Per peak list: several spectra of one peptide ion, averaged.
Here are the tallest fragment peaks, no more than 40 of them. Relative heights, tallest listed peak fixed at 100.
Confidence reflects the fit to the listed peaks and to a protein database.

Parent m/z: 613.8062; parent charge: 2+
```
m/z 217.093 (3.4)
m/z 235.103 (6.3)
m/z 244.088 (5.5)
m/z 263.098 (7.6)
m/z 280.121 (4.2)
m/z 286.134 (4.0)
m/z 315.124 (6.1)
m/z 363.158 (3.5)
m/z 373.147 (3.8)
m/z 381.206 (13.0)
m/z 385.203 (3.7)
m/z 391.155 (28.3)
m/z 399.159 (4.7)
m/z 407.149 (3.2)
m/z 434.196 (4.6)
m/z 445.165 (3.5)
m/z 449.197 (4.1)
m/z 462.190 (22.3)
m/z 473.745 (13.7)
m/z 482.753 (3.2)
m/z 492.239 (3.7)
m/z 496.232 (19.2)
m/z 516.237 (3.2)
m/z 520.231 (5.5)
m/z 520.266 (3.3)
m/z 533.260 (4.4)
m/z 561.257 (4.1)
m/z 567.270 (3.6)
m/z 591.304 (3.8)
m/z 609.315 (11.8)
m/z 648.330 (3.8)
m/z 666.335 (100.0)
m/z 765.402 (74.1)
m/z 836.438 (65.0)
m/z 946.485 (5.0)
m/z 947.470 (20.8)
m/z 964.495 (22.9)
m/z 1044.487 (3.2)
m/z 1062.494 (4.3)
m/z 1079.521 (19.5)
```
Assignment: FDQAVGLDYAK - near certain
PTMs: none; Formula: C56H83N13O18; Calculated monoisotopic mass: 1225.5979 Da; Matched intensity: 92%
What each peak is: 666.335 -> y6 | 765.402 -> y7 | 836.438 -> y8 | 391.155 -> b3 | 964.495 -> y9 | 462.190 -> b4 | 947.470 -> y9-NH3 | 1079.521 -> y10 | 496.232 -> y4 | 473.745 -> y9-H2O^2 | 381.206 -> y3 | 609.315 -> y5 | 263.098 -> b2 | 235.103 -> a2 | 315.124 -> internal DQA | 244.088 -> internal DQ | 946.485 -> y9-H2O | 434.196 -> a4 | 533.260 -> a5 | 449.197 -> internal GLDY | 561.257 -> b5 | 286.134 -> internal GLD | 648.330 -> y6-H2O | 591.304 -> y5-H2O | 373.147 -> b3-H2O | 385.203 -> internal VGLD | 363.158 -> a3 | 445.165 -> b4-NH3 | 482.753 -> y9^2

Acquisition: Sample organism: Zea mays. These are CID spectra.